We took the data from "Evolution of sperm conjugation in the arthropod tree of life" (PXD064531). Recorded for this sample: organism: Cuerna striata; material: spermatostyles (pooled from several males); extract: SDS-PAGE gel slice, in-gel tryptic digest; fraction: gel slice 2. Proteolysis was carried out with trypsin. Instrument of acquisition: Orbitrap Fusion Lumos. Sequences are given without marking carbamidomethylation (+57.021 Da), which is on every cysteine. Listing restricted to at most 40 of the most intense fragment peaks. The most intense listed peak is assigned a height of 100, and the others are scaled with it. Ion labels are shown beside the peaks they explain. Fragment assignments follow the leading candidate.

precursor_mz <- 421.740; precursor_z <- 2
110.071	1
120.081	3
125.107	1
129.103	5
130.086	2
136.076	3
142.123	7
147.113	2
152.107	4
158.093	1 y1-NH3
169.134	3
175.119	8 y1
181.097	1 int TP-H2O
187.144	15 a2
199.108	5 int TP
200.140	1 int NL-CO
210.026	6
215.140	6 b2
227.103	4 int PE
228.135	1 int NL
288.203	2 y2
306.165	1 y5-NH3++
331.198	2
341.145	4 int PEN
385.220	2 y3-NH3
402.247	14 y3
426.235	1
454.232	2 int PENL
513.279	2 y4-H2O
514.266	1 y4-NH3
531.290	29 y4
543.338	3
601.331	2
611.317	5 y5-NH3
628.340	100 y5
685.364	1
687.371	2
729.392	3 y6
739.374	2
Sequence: LTPENLR, about even, 50% / ITPENIR, about even, 50%
Leucine and isoleucine cannot be told apart here.